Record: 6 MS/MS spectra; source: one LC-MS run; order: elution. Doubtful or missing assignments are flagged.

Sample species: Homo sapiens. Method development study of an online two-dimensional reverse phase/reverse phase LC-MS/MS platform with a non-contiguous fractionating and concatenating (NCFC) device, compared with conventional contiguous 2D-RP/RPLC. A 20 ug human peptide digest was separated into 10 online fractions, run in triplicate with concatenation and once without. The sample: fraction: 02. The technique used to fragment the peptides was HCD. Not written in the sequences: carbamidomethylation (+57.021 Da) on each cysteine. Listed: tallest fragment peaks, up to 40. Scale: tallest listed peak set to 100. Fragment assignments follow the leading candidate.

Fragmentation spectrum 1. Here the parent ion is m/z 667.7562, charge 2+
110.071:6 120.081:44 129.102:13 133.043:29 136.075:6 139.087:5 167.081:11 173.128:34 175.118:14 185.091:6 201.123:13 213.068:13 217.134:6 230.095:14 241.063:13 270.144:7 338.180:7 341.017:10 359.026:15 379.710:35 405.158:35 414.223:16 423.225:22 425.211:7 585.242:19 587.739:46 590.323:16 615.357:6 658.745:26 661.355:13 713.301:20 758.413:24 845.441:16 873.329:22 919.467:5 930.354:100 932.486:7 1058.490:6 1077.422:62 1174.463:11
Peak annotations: {"Imm-F": 120.081, "a1": 133.043, "Imm-Y": 136.075, "y1": 175.118, "a2": 230.095, "b3": 405.158, "y3": 425.211, "y4": 585.242, "y9 2+": 587.739, "p-H2O 2+": 658.745, "y5": 713.301, "y6": 873.329, "y7": 930.354, "y8": 1077.422, "y9": 1174.463}
Sequence: CPFGCQCYSR (0.99)
Intensity explained: 58%

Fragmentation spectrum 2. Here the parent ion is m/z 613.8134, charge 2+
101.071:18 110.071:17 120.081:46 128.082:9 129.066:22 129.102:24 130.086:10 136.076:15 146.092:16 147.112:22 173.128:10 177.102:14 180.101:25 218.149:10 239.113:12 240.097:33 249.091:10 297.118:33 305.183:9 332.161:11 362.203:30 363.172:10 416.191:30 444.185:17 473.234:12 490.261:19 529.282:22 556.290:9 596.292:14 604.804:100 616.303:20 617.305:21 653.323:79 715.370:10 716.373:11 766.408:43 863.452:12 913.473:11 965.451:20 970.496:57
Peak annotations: {"a1": 101.071, "Imm-F": 120.081, "y1-H2O": 129.102, "y1-NH3": 130.086, "Imm-Y": 136.076, "y1": 147.112, "y2": 218.149, "b2-H2O": 239.113, "b2-NH3": 240.097, "b3-NH3": 297.118, "y3": 305.183, "y4": 362.203, "b4-NH3": 444.185, "y5-NH3": 473.234, "y5": 490.261, "b5-H2O": 556.290, "p-H2O 2+": 604.804, "y6": 653.323, "y7": 766.408, "y8": 913.473, "y9": 970.496}
Sequence: QQGFIYQGSAK (0.99)
Intensity explained: 67%

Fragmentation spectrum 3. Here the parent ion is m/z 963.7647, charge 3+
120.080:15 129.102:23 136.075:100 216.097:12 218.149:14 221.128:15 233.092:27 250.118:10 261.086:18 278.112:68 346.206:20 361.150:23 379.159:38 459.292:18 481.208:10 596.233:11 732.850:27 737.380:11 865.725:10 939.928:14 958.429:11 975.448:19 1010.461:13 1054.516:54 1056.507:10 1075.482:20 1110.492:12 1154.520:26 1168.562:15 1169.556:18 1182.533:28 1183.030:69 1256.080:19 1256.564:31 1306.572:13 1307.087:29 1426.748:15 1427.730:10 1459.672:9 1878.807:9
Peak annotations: {"Imm-F": 120.080, "y1-H2O": 129.102, "Imm-Y": 136.075, "internal NT": 216.097, "y2": 218.149, "a2": 250.118, "b2-NH3": 261.086, "b2": 278.112, "y3": 346.206, "b3-H2O": 361.150, "b3": 379.159, "y4": 459.292, "internal PGYY": 481.208, "internal PGYYD": 596.233, "y6": 737.380, "y18 2+": 1010.461, "y9": 1054.516, "y20 2+": 1110.492, "y10": 1168.562, "y10 iso1": 1169.556, "y22 2+": 1182.533, "y22 2+ iso1": 1183.030, "y23 2+": 1256.080, "y24 2+": 1306.572}
Sequence: YNTFGSAEAATSDDYKNPGYYDIQAK (0.90)
Intensity explained: 69%

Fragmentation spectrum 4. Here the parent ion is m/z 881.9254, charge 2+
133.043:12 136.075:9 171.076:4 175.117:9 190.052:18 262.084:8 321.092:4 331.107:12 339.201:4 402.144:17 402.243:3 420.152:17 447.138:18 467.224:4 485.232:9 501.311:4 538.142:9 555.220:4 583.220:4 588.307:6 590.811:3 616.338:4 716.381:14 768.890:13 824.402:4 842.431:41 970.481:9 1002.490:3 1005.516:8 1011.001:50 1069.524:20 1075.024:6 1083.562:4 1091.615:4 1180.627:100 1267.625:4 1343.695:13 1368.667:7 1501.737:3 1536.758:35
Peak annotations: {"a1": 133.043, "Imm-Y": 136.075, "y1": 175.117, "b2": 262.084, "b3-H2O": 331.107, "internal PLQ": 339.201, "b4-H2O": 402.144, "y3": 402.243, "b4": 420.152, "y4": 501.311, "a5": 555.220, "b5": 583.220, "y10 2+": 590.811, "y5": 616.338, "y7": 842.431, "y8": 970.481, "y9": 1083.562, "y10": 1180.627, "y11": 1343.695, "y13": 1501.737}
Sequence: CTSAYPLQPEDVNLR (0.99)
Intensity explained: 54%

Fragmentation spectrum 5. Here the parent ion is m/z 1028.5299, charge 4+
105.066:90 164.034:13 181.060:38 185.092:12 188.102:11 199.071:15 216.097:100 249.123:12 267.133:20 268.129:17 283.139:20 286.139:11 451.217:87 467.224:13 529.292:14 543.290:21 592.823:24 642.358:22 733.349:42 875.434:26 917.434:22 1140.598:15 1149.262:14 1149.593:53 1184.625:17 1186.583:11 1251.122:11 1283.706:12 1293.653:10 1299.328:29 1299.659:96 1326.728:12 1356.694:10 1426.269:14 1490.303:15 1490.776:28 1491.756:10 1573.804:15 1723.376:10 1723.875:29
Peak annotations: {"a2": 188.102, "b2-NH3": 199.071, "b2": 216.097, "y2-H2O": 249.123, "y2": 267.133, "internal STP-H2O": 268.129, "internal QPG": 283.139, "internal STP": 286.139, "y4": 451.217, "internal PSPGQ": 467.224, "y7": 733.349, "y9": 917.434, "y22 2+": 1186.583, "y37 3+": 1299.328, "y37 3+ iso1": 1299.659, "y25 2+": 1356.694}
Sequence: SQPGSTPLHGQPLVVLQGNNIILEHHVAQEPSPGQPSTF (0.60); alternatively something unlisted (0.40)

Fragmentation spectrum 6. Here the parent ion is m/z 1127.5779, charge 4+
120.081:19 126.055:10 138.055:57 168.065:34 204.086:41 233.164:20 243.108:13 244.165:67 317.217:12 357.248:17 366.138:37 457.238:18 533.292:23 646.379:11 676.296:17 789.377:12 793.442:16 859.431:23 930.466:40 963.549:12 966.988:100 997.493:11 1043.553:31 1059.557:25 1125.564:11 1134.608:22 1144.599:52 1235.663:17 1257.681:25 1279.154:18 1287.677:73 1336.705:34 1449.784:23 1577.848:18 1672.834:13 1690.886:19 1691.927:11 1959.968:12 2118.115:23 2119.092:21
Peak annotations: {"Imm-F": 120.081, "y3": 317.217, "internal TLNQ": 457.238, "y5": 533.292, "y6": 646.379, "y7": 793.442, "y9": 963.549, "y20 2+": 1059.557, "y11": 1134.608, "y12": 1235.663, "y24-NH3 2+": 1279.154, "y24 2+": 1287.677, "y13": 1336.705, "y14": 1449.784, "y15": 1577.848, "y20": 2118.115}
Sequence: (+43.01)-EIPEAQIHEGFQELLRTLNQPDSQLQLTTGNGLFLSEGLK (0.90)
Intensity explained: 34%